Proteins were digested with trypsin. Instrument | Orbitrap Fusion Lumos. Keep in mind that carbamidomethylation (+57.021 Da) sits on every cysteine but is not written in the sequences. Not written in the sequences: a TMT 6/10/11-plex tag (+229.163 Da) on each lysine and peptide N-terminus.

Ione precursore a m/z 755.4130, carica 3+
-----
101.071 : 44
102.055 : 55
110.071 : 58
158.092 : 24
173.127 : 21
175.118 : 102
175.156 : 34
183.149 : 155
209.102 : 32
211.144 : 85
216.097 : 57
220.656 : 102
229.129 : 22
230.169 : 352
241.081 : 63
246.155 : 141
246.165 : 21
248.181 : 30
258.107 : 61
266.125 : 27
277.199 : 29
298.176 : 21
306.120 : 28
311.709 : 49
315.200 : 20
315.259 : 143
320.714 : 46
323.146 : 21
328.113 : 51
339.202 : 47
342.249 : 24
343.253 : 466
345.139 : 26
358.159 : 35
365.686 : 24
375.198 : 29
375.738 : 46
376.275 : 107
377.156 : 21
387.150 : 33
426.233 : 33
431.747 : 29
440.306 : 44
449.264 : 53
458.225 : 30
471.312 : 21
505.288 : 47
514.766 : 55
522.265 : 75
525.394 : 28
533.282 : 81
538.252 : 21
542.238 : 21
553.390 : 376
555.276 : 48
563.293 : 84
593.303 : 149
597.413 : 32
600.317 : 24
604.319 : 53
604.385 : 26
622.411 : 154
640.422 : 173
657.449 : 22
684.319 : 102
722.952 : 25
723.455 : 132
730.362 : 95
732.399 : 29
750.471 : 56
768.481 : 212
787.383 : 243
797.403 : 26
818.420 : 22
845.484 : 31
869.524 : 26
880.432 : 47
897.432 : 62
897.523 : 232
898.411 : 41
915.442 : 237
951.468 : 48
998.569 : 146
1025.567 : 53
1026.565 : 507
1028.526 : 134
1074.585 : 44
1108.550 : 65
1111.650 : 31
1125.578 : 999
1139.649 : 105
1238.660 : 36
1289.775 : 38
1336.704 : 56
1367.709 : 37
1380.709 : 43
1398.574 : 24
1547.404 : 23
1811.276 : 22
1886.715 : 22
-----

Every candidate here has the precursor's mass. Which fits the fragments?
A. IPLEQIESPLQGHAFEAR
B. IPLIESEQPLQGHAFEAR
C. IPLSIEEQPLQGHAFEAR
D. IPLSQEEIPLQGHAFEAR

D fits best. The counts of b and y ions that match are 18 for A, 18 for B, 19 for C and 24 for D.

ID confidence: near certain
Ions assigned: 175.118 -> y1, 246.155 -> y2, 375.198 -> y3, 522.265 -> y4, 593.303 -> y5, 730.362 -> y6, 365.686 -> y6++, 787.383 -> y7, 915.442 -> y8, 458.225 -> y8++, 1028.526 -> y9, 514.766 -> y9++, 1125.578 -> y10, 563.293 -> y10++, 1238.660 -> y11, 1367.709 -> y12, 343.253 -> b1, 440.306 -> b2, 553.390 -> b3, 640.422 -> b4, 768.481 -> b5, 897.523 -> b6, 1026.565 -> b7, 1139.649 -> b8, 158.092 -> y1-NH3, 229.129 -> y2-NH3, 897.432 -> y8-H2O, 898.411 -> y8-NH3, 1108.550 -> y10-NH3, 622.411 -> b4-H2O, 750.471 -> b5-H2O, 315.259 -> a1, 525.394 -> a3, 869.524 -> a6, 998.569 -> a7, 1111.650 -> a8, 183.149 -> int PL-CO, 209.102 -> int HA, 211.144 -> int PL, 216.097 -> int SQ, 258.107 -> int QE, 266.125 -> int GHA, 298.176 -> int PLS, 323.146 -> int QGH, 339.202 -> int PLQ, 345.139 -> int SQE, 387.150 -> int QEE, 426.233 -> int PLSQ, 533.282 -> int PLQGH, 555.276 -> int PLSQE, 604.319 -> int PLQGHA, 684.319 -> int PLSQEE, 101.071 -> Imm-Q, 102.055 -> Imm-E, 110.071 -> Imm-H, 230.169 -> tag ion